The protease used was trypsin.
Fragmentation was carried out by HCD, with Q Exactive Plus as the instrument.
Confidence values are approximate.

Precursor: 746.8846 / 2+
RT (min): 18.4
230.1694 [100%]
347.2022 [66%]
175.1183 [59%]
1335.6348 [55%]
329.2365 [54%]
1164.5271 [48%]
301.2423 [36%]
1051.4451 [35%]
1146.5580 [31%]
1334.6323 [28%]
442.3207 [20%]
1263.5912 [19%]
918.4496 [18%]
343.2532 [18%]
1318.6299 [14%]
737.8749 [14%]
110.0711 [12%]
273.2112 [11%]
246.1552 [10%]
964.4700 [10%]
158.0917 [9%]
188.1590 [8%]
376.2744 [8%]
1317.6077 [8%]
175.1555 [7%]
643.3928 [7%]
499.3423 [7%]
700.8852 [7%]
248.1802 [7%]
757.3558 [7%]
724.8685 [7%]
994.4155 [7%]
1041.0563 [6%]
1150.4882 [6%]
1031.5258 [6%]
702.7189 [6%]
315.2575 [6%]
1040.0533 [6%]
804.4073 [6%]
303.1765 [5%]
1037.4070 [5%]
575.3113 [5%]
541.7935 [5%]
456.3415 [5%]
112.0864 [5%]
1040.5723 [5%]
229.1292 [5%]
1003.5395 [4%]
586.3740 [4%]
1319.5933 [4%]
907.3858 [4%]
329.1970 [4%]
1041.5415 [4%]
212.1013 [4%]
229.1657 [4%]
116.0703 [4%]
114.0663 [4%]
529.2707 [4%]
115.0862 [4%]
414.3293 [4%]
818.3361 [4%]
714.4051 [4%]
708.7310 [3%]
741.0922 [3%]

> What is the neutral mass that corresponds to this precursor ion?
From (m/z − 1.00728) × 2 we get 1491.755 Da.

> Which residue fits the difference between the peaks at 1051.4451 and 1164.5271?
The observed gap, 113.0820, agrees with the residue mass of leucine or isoleucine (L/I), 113.0841.

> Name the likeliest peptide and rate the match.
1) [TMT6plex]-VIGSGC[Carbamidomethyl]N[Deamidated]LDTAR (98%)

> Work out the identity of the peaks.
cleaved tag 230.17, y3 347.20, y1 175.12, b1 329.24, y11 1164.53, a1 301.24, y10 1051.45, b9 1146.56, b2 442.32, b7 918.45, b11 1318.63, p-H2O++ 737.87, y2 246.16, y1-NH3 158.09, b5 643.39, b3 499.34, y9 994.42, b8 1031.53, y5 575.31, Imm-R-NH3 112.09, y2-NH3 229.13, a8 1003.54, b4 586.37, y8 907.39, y3-H2O 329.20, a2 414.33

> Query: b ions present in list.
b1, b2, b3, b4, b5, b7, b8, b9 and b11.

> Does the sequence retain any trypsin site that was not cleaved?
None were missed.

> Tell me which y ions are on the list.
y1, y2, y3, y5, y8, y9, y10 and y11.

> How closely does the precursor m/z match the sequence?
Theory gives m/z 746.8850; the error is then -0.5 ppm.